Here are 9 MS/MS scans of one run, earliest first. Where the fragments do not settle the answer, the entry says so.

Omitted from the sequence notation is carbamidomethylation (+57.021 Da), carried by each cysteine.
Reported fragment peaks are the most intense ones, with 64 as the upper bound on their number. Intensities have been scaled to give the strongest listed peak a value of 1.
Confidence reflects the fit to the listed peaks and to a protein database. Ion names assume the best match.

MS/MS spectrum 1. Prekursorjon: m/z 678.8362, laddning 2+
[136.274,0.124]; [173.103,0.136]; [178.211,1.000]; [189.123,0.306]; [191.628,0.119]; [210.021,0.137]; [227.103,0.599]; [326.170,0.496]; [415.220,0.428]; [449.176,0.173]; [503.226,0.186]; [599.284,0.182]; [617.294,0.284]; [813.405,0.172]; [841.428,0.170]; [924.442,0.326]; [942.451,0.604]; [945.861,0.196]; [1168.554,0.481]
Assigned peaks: y(2)+ 189.123 | int(EP) 227.103 | int(PVE) 326.170 | y(4)+ 415.220 | b(5)-H2O+ 599.284 | b(5)+ 617.294 | b(7)+ 813.405 | y(8)+ 841.428 | b(8)-H2O+ 924.442 | b(8)+ 942.451 | b(10)+ 1168.554
Top candidate: DTGK[GG]TPVEPEVA
Estimated confidence: 90%
Mass error: +0.7 ppm
Organism: Homo sapiens
Neutral mass: 1355.658 Da
Residues whose order the peaks leave open: D1-K4, P6-V7, P9-E10, V11-A12

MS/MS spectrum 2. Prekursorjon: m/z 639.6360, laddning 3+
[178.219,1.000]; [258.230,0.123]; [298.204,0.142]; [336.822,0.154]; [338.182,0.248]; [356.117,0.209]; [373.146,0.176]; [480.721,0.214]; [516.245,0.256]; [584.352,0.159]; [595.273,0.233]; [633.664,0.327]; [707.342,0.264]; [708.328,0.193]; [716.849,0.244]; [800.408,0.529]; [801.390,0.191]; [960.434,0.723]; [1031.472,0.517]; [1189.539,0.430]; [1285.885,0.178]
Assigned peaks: y(2)+ 338.182 | b(4)-NH3+ 356.117 | b(4)+ 373.146 | y(6)++ 480.721 | y(7)++ 516.245 | y(9)++ 595.273 | y(5)+ 800.408 | y(6)+ 960.434 | y(7)+ 1031.472 | y(9)+ 1189.539
Top candidate: SGNNIELGTACGK[GG]YYR
Estimated confidence: 90%
Mass error: +0.8 ppm
Organism: Homo sapiens
Neutral mass: 1915.886 Da
Residues whose order the peaks leave open: S1-N4, I5-L7, G8-T9, G12-Y14, Y15-R16

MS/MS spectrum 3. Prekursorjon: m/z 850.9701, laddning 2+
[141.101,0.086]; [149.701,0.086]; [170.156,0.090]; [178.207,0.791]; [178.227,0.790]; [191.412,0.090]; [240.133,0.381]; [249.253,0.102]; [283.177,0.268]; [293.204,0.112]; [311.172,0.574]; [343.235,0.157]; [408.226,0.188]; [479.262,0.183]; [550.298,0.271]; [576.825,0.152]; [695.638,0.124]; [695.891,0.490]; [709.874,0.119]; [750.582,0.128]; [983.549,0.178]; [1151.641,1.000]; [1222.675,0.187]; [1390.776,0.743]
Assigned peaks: a(2)+ 141.101 | b(3)+ 240.133 | a(4)+ 283.177 | b(4)+ 311.172 | y(3)+ 343.235 | b(5)+ 408.226 | b(6)+ 479.262 | b(7)+ 550.298 | y(13)++ 695.891 | y(8)+ 983.549 | y(10)+ 1151.641 | y(11)+ 1222.675 | y(13)+ 1390.776
Top candidate: APAAPAAPAPAEK[GG]TPVK
Estimated confidence: 90%
Mass error: -0.0 ppm
Organism: Homo sapiens
Neutral mass: 1699.926 Da
Residues whose order the peaks leave open: A1-A3, P8-A9, P10-T14, P15-K17

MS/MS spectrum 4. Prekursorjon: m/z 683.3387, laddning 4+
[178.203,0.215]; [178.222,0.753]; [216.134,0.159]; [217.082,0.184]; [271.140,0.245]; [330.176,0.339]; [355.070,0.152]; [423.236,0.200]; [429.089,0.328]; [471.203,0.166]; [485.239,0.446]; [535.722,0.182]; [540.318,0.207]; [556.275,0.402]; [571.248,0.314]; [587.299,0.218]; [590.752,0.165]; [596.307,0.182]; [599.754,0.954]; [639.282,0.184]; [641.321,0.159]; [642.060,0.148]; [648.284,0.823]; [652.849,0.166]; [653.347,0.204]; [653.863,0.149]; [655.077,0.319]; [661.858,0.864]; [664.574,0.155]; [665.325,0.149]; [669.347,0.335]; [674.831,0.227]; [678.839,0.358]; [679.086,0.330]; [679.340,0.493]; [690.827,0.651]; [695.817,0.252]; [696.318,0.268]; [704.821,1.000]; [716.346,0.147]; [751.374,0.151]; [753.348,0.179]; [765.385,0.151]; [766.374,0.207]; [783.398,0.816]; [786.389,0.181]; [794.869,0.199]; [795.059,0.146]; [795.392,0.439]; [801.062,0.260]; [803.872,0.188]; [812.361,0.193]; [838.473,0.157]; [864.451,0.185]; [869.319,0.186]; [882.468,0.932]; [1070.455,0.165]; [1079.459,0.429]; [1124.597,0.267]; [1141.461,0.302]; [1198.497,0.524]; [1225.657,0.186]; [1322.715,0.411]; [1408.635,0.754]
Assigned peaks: none made
Top candidate: unassigned
Neutral mass: 2729.326 Da

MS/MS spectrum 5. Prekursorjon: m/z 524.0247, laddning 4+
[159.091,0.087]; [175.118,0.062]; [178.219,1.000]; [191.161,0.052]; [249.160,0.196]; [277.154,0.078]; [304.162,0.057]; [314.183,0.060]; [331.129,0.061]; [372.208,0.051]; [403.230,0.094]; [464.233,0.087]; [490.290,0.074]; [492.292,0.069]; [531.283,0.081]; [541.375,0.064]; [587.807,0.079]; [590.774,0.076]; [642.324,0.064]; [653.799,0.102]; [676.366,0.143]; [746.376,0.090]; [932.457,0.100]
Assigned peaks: imm. W 159.091 | y(1)+ 175.118 | a(2)+ 249.160 | b(2)+ 277.154 | y(2)+ 304.162 | y(3)+ 403.230 | y(4)+ 531.283 | y(8)++ 587.807 | y(5)-NH3+ 642.324 | y(6)+ 746.376 | y(7)+ 932.457
Top candidate: YLTEK[GG]AVK[GG]WSQQVER
Estimated confidence: 85%
Mass error: -0.2 ppm
Organism: Homo sapiens
Neutral mass: 2092.070 Da
Residues whose order the peaks leave open: Y1-L2, T3-V7, S10-Q11

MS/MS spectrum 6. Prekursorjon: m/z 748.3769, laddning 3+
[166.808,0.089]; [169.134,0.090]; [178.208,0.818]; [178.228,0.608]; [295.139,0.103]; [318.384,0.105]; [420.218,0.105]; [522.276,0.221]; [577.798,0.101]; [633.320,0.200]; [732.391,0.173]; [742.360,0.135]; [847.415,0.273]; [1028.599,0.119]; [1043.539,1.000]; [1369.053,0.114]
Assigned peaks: y(10)++ 522.276 | y(6)+ 633.320 | y(7)+ 732.391 | y(8)+ 847.415 | y(10)+ 1043.539
Top candidate: SPSN[Deamidated]GVGSLASK[GG]PVDVASDNVK
Estimated confidence: 60%
Neutral mass: 2242.109 Da

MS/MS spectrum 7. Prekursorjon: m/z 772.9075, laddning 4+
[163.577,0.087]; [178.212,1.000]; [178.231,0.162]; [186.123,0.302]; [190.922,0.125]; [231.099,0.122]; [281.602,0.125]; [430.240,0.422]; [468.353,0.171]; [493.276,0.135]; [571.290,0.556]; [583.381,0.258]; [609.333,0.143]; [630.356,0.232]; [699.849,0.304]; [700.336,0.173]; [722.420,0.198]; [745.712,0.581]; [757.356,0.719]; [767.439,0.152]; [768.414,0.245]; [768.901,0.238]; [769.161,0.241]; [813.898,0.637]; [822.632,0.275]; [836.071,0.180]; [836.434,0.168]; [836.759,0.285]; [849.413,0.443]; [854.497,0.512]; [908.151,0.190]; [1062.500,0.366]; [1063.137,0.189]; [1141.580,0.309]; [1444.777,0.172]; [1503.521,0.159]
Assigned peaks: y(4)+ 430.240 | b(4)+ 468.353 | y(10)++ 571.290 | b(5)+ 583.381 | int(PPTK[GG]A) 609.333 | y(6)+ 630.356 | int(PPTK[GG]AL) 722.420 | y(20)+++ 745.712 | y(14)++ 757.356 | y(15)++ 813.898 | y(16)++ 849.413 | b(8)+ 854.497 | y(10)+ 1141.580
Top candidate: KLLLDPSSPPTK[GG]ALN[Deamidated]GAEPNYHSLPSAR
Estimated confidence: 90%
Mass error: +0.6 ppm
Organism: Homo sapiens
Neutral mass: 3087.601 Da
Residues whose order the peaks leave open: K1-L4, P6-S8, P9-K12, N15-E18, P19-H22, S23-L24, P25-R28

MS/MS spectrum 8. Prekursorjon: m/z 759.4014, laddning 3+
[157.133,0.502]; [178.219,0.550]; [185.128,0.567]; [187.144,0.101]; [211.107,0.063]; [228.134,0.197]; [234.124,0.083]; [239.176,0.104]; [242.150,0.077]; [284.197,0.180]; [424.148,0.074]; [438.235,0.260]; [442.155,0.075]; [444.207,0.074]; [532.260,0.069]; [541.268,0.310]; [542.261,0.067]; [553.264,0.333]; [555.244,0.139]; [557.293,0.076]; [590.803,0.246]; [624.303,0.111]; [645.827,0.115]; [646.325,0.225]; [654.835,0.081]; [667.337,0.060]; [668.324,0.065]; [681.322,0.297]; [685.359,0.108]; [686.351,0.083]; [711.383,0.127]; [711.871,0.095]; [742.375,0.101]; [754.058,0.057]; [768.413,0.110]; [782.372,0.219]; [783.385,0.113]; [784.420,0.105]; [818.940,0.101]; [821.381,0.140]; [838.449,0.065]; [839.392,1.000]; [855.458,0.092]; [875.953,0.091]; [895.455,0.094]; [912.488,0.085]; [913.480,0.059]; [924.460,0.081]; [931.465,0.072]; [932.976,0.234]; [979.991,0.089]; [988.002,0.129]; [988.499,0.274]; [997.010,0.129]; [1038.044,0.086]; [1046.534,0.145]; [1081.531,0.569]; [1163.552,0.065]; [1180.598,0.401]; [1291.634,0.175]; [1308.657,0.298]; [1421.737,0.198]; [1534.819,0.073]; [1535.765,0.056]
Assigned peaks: a(2)+ 157.133 | b(2)+ 185.128 | y(4)-NH3++ 211.107 | int(VQ) 228.134 | int(LQ) 242.150 | b(3)+ 284.197 | y(4)+ 438.235 | int(NDTL) 444.207 | y(10)-H2O++ 532.260 | y(10)++ 541.268 | y(5)+ 553.264 | y(11)++ 590.803 | y(6)+ 624.303 | y(12)-H2O++ 645.827 | y(12)-NH3++ 646.325 | y(12)++ 654.835 | y(7)+ 681.322 | b(7)+ 742.375 | y(8)+ 782.372 | y(9)-H2O+ 821.381 | y(9)+ 839.392 | b(8)+ 855.458 | y(16)++ 875.953 | y(17)-NH3++ 924.460 | y(17)++ 932.976 | y(18)-H2O++ 988.002 | y(18)-NH3++ 988.499 | y(18)++ 997.010 | y(19)++ 1046.534 | y(10)+ 1081.531 | y(11)+ 1180.598 | y(12)-NH3+ 1291.634 | y(12)+ 1308.657 | y(13)+ 1421.737 | y(14)+ 1534.819
Top candidate: ALVQNDTLLQVK[GG]GTGAN[Deamidated]GSFK
Estimated confidence: 35%
Neutral mass: 2275.182 Da

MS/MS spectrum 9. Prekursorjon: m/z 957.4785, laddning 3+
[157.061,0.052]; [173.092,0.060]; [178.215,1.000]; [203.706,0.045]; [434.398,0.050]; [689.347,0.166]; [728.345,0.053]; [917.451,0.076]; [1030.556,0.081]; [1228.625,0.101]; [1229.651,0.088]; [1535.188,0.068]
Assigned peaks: b(2)+ 173.092 | y(6)+ 689.347 | y(8)+ 917.451 | y(11)+ 1228.625
Top candidate: TAEPLLDK[GG]ESISENPTLDLPCSIGR at M+1
Estimated confidence: 55%
Neutral mass: 2869.414 Da (M+1 peak)

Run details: The origin of the sample is Homo sapiens. Conditions of this sample: strain: HEK293T; material: cells; extract: K-ε-GG ubiquitin remnant peptide enrichment. The peptides result from digestion with trypsin. Fragment spectra were generated by HCD and measured on Orbitrap Fusion Lumos.